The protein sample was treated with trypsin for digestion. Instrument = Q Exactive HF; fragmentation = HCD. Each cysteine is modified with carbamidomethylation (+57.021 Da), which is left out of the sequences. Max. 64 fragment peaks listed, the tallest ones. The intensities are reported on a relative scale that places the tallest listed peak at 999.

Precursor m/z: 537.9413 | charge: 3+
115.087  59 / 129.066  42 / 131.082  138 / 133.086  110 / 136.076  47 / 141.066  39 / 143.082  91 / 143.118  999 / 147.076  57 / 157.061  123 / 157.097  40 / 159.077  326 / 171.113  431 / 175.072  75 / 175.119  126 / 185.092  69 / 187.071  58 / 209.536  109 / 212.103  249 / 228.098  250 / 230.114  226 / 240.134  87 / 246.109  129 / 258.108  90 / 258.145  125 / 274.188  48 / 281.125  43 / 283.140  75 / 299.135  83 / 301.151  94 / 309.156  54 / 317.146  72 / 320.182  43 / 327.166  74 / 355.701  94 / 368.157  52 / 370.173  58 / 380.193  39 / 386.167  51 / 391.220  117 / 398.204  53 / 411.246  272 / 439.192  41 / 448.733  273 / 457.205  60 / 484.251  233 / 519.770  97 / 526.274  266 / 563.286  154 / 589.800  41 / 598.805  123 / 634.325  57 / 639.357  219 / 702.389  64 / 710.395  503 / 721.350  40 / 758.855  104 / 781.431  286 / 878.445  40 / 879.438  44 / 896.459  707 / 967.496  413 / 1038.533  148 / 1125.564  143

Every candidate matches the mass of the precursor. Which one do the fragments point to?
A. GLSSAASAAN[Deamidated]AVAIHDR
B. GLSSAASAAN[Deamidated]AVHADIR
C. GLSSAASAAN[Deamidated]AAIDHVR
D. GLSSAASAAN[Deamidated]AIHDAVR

C, sequence GLSSAASAAN[Deamidated]AAIDHVR. Count of matched b and y ions: 18 for A, 18 for B, 23 for C and 19 for D.

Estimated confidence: 0.99
Identified fragments: {"175.119": "y_1", "274.188": "y_2", "411.246": "y_3", "526.274": "y_4", "639.357": "y_5", "320.182": "y_5++", "710.395": "y_6", "355.701": "y_6++", "781.431": "y_7", "391.220": "y_7++", "896.459": "y_8", "448.733": "y_8++", "967.496": "y_9", "484.251": "y_9++", "1038.533": "y_10", "519.770": "y_10++", "1125.564": "y_11", "563.286": "y_11++", "598.805": "y_12++", "634.325": "y_13++", "721.350": "y_15++", "171.113": "b_2", "258.145": "b_3", "878.445": "y_8-H2O", "879.438": "y_8-NH3", "589.800": "y_12-H2O++", "240.134": "b_3-H2O", "327.166": "b_4-H2O", "398.204": "b_5-H2O", "143.118": "a_2", "115.087": "internal AA-CO", "131.082": "internal SA-CO", "141.066": "internal SA-H2O", "143.082": "internal AA", "147.076": "internal SS-CO", "157.061": "internal SS-H2O", "159.077": "internal SA", "175.072": "internal SS", "187.071": "internal AN[Deamidated]", "212.103": "internal SAA-H2O", "228.098": "internal SSA-H2O", "230.114": "internal SAA", "246.109": "internal SSA", "258.108": "internal AAN[Deamidated]", "301.151": "internal AASA", "317.146": "internal SSAA"}